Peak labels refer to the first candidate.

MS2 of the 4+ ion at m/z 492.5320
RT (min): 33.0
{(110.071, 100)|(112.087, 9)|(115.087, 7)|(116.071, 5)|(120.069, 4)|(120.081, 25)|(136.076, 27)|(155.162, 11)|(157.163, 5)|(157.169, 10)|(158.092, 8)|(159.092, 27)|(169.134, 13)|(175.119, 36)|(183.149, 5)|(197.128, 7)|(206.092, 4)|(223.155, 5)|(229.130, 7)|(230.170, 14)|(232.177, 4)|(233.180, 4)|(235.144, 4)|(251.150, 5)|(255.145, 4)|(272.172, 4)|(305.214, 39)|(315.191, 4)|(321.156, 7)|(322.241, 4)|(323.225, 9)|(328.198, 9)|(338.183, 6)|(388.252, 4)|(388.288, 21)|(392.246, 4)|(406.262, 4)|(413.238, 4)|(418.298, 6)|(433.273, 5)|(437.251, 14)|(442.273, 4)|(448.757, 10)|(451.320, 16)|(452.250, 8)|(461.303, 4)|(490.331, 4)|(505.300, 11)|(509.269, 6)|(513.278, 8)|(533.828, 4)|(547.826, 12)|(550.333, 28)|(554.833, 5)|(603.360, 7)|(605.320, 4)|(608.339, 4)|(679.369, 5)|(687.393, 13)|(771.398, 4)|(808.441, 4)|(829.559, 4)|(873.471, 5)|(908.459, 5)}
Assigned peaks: 110.07 = H immonium, 112.09 = R-NH3 immonium, 136.08 = Y immonium, 158.09 = y1-NH3, 159.09 = W immonium, 175.12 = y1, 223.16 = internal HL-CO, 251.15 = internal HL, 305.21 = whole tag, 321.16 = y2-NH3, 338.18 = y2, 433.27 = b1, 437.25 = y3, 490.33 = internal GK(+304.21), 547.83 = b5++, 550.33 = y4, 605.32 = b3, 687.39 = y5, 873.47 = y6
Best candidate: (+304.21)-QGDGK(+304.21)WHLVYR
How sure: very high
Other contenders: none found
Modified residues: a TMTpro tag on the N-terminus and a TMTpro tag on K5
Elemental formula: C78[13C]14H141N21[15N]4O22
Matched intensity: 53%
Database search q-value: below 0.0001
Protein match: Copine-1 (CPNE1, Q99829)

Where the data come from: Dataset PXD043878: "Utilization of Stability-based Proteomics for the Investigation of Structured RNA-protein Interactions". Sample from Homo sapiens. The sample: strain: LNCaP; material: nuclear lysate. Protease for the digest: trypsin. Tandem mass spectra were obtained on Orbitrap Exploris 480 by means of HCD fragmentation.